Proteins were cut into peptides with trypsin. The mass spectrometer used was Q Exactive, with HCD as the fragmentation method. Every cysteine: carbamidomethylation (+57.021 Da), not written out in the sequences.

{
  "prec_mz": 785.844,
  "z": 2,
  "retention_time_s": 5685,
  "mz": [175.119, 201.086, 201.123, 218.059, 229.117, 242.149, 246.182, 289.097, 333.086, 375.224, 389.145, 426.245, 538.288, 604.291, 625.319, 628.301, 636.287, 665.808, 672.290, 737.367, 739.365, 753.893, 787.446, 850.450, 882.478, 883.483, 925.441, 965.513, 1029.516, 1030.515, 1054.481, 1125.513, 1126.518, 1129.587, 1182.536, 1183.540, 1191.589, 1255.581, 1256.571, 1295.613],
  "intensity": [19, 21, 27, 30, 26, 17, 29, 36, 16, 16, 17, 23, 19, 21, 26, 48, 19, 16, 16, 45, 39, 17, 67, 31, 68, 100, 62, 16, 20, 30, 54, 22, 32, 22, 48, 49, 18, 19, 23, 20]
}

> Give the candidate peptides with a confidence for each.
#1 LDCGAEWNSYEVK (confidence 99%)

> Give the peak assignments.
y2 at 246.182, y3 at 375.224, y4 at 538.288, y5 at 625.319, y6 at 739.365, y7 at 925.441, y8 at 1054.481, y9 at 1125.513, y10 at 1182.536, b2 at 229.117, b3 at 389.145, a2 at 201.123, internal CGA at 289.097, internal DCG at 333.086, y10 iso1 at 1183.540

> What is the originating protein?
Uncharacterized protein aq_1324 (aq_1324, O67344), residues 97 to 109.

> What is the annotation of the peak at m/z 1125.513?
Peak m/z 1125.513 -> y9: the last 9 residues (AEWNSYEVK), charge 1+.